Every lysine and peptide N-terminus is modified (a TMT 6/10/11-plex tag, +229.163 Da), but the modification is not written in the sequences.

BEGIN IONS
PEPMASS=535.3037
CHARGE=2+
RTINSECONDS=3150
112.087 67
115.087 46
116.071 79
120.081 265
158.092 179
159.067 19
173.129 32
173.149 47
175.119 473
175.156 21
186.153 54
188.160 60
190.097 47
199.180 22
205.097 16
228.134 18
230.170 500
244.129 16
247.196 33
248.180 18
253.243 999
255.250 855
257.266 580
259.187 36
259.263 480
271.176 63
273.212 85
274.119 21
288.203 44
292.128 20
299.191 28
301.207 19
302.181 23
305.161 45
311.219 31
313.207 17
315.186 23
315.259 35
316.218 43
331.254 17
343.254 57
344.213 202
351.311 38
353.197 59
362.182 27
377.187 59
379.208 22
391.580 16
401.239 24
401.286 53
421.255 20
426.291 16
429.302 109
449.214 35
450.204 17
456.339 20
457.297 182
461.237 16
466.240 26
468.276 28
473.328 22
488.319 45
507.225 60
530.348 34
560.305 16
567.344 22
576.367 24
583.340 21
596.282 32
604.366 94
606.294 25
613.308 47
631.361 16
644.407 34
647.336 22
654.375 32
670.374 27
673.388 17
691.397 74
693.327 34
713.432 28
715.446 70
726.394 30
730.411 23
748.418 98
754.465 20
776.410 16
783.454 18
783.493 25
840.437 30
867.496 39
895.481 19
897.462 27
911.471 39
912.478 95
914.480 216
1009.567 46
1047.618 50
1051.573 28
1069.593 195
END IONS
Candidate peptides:
1. NIFSFGR, probability 50%
2. NISFFGR, probability 15%
3. NISFGFR, probability 10%
The peaks leave doubt about the order of one residue pair.
Observed mass: 1068.593 Da
Assignments for the first candidate: [(230.170, "cleaved tag"), (175.119, "y1"), (120.081, "F immonium"), (344.213, "b1"), (1069.593, "prec"), (457.297, "b2"), (158.092, "y1-NH3"), (429.302, "a2"), (604.366, "b3"), (691.397, "b4"), (112.087, "R-NH3 immonium"), (613.308, "y5"), (316.218, "a1"), (867.496, "a6"), (449.214, "y4-NH3"), (596.282, "y5-NH3"), (726.394, "y6"), (362.182, "y3-NH3"), (466.240, "y4"), (576.367, "a3"), (379.208, "y3"), (274.119, "SFG-H2O internal"), (292.128, "SFG internal"), (895.481, "b6"), (673.388, "b4-H2O")]

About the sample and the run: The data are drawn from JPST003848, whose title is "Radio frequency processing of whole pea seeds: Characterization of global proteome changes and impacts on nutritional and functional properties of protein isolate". Material from Lathyrus oleraceus subsp. oleraceus was analysed. Protease for the digest: trypsin. Mass spectrometer: Q Exactive.